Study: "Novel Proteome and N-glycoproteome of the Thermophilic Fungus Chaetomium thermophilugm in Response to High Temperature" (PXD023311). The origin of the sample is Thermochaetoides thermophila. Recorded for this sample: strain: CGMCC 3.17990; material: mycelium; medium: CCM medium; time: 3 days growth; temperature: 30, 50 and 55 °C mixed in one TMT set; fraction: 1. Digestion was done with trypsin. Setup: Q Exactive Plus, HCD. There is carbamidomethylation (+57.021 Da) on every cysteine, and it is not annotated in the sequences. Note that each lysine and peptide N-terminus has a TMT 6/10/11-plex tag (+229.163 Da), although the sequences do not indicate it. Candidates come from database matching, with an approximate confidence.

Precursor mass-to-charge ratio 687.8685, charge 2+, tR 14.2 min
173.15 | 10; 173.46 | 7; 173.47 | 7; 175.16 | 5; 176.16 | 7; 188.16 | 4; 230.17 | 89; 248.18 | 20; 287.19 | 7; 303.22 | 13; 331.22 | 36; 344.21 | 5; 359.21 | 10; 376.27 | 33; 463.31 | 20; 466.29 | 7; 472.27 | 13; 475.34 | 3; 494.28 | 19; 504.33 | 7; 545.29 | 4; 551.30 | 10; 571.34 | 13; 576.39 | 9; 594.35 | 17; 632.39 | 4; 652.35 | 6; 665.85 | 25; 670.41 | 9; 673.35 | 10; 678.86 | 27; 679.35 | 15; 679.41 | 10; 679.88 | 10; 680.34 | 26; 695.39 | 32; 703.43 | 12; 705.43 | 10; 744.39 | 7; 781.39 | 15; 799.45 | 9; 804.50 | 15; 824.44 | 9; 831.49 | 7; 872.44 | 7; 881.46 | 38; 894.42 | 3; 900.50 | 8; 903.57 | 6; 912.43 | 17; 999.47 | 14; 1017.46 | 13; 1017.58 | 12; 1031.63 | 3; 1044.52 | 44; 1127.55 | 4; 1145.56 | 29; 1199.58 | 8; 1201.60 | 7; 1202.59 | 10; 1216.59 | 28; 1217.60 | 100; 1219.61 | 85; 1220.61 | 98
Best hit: TYGETMSK
Confidence: 99%
PTMs: only the fixed ones; Theoretical neutral mass: 1373.7266 Da; Precursor error: -3.1 ppm; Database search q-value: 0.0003; Protein match: Vacuolar protein sorting-associated protein 27 (CTHT_0044300, G0S926); Residues: 415-422; Precursor neutral mass: 1373.722 Da
Labelled peaks: {"230.17": "intact tag", "303.22": "a1", "331.22": "b1", "376.27": "y1", "463.31": "y2", "466.29": "a2", "494.28": "b2", "551.30": "b3", "594.35": "y3", "652.35": "a4", "678.86": "parent-H2O++", "679.35": "parent-NH3++", "680.34": "b4", "695.39": "y4", "781.39": "b5", "824.44": "y5", "881.46": "y6", "894.42": "b6-H2O", "912.43": "b6", "999.47": "b7", "1044.52": "y7"}
Apparently also in the isolation window: NQVVETVK (2+), giving b2 472.27, y2 475.34, b3 571.34, y3 576.39, b4 670.41, y4 705.43, b5 799.45, y5 804.50, b6 900.50, y6 903.57, y7 1031.63